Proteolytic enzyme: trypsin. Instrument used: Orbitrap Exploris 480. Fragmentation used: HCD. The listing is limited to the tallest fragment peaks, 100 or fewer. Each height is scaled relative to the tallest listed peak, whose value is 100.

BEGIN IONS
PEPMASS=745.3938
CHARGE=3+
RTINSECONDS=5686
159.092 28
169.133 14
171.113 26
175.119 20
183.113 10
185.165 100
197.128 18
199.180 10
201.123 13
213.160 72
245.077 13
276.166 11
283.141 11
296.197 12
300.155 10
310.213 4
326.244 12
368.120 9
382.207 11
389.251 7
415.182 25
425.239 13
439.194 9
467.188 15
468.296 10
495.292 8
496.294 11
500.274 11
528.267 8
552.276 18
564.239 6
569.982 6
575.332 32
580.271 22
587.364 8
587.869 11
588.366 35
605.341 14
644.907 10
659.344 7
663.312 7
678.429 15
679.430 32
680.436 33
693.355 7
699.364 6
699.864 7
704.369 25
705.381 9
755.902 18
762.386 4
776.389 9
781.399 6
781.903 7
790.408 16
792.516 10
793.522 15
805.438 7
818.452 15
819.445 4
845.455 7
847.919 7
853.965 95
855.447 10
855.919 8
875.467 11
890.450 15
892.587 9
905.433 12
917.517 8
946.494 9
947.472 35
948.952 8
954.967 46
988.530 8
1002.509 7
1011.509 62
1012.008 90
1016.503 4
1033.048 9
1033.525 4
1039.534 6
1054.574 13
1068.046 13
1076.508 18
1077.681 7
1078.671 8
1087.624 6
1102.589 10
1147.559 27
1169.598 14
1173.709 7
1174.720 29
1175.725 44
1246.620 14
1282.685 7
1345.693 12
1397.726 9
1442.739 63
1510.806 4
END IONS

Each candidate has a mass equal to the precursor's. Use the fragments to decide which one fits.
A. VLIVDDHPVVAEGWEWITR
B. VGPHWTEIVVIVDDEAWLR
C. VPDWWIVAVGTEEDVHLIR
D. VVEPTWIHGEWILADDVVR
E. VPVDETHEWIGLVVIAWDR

Answer: A
Matched fragment ions of the b and y series: 21 for A, 3 for B, 3 for C, 3 for D and 4 for E.

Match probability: 0.99
Assignments:
immonium W: 159.092
y1: 175.119
a2: 185.165
b2: 213.160
y2: 276.166
int. PVV: 296.197
int. VAE: 300.155
b3: 326.244
int. DDH: 368.120
y3: 389.251
int. VDDH: 467.188
y4: 575.332
y5: 704.369
y13-H2O 2+: 781.399
y13-H2O 2+ 13C: 781.903
y13 2+: 790.408
y14 2+: 847.919
y6: 890.450
y15 2+: 905.433
y7: 947.472
y16 2+: 954.967
y17-H2O 2+: 1002.509
y17 2+: 1011.509
y17 2+ 13C: 1012.008
y18 2+: 1068.046
y8: 1076.508
b10: 1087.624
y9: 1147.559
y10: 1246.620
y11: 1345.693
y12: 1442.739